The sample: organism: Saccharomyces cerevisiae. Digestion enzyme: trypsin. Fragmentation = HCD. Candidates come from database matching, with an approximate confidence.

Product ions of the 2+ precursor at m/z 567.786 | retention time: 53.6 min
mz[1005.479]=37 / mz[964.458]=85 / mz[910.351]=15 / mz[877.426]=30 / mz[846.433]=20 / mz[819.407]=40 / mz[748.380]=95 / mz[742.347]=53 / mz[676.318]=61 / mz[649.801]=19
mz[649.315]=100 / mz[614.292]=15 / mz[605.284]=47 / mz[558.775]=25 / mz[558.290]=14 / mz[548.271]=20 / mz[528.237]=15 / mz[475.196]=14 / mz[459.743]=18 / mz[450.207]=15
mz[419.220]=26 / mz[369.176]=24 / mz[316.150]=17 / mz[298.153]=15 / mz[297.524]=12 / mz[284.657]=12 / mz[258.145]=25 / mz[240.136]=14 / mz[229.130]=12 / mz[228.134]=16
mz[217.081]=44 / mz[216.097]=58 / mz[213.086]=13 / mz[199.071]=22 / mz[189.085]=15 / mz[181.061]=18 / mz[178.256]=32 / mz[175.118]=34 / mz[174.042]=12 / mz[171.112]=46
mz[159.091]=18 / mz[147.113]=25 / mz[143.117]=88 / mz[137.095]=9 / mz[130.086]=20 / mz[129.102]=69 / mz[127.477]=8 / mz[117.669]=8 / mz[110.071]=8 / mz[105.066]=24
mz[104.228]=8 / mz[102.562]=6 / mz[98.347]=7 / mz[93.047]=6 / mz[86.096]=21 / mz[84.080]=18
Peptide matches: {"GISEVTENTGK": "99%"}
Formula: C46H79N13O20
Calculated mass: 1133.5564 Da
Bonds covered: 7 of 10
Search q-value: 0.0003
Measured neutral mass: 1133.557 Da
Order not fixed by the main ion series: G1-I2, N8-G10
Ions assigned:
mz[1005.479]=37 (?) / mz[964.458]=85 (y9) / mz[910.351]=15 (?) / mz[877.426]=30 (y8) / mz[846.433]=20 (?) / mz[819.407]=40 (?) / mz[748.380]=95 (y7) / mz[742.347]=53 (?) / mz[676.318]=61 (?) / mz[649.801]=19 (?)
mz[649.315]=100 (y6) / mz[614.292]=15 (?) / mz[605.284]=47 (?) / mz[558.775]=25 (precursor-H2O++) / mz[558.290]=14 (?) / mz[548.271]=20 (y5) / mz[528.237]=15 (?) / mz[475.196]=14 (?) / mz[459.743]=18 (?) / mz[450.207]=15 (?)
mz[419.220]=26 (y4) / mz[369.176]=24 (b4-H2O) / mz[316.150]=17 (y6-H2O++) / mz[298.153]=15 (?) / mz[297.524]=12 (?) / mz[284.657]=12 (?) / mz[258.145]=25 (b3) / mz[240.136]=14 (b3-H2O) / mz[229.130]=12 (?) / mz[228.134]=16 (?)
mz[217.081]=44 (int(SE)) / mz[216.097]=58 (int(NT)) / mz[213.086]=13 (?) / mz[199.071]=22 (int(SE-H2O)) / mz[189.085]=15 (int(SE-CO)) / mz[181.061]=18 (?) / mz[178.256]=32 (?) / mz[175.118]=34 (?) / mz[174.042]=12 (?) / mz[171.112]=46 (b2)
mz[159.091]=18 (?) / mz[147.113]=25 (y1) / mz[143.117]=88 (a2) / mz[137.095]=9 (?) / mz[130.086]=20 (y1-NH3) / mz[129.102]=69 (y1-H2O) / mz[127.477]=8 (?) / mz[117.669]=8 (?) / mz[110.071]=8 (?) / mz[105.066]=24 (?)
mz[104.228]=8 (?) / mz[102.562]=6 (?) / mz[98.347]=7 (?) / mz[93.047]=6 (?) / mz[86.096]=21 (immonium L/I) / mz[84.080]=18 (immonium K-NH3)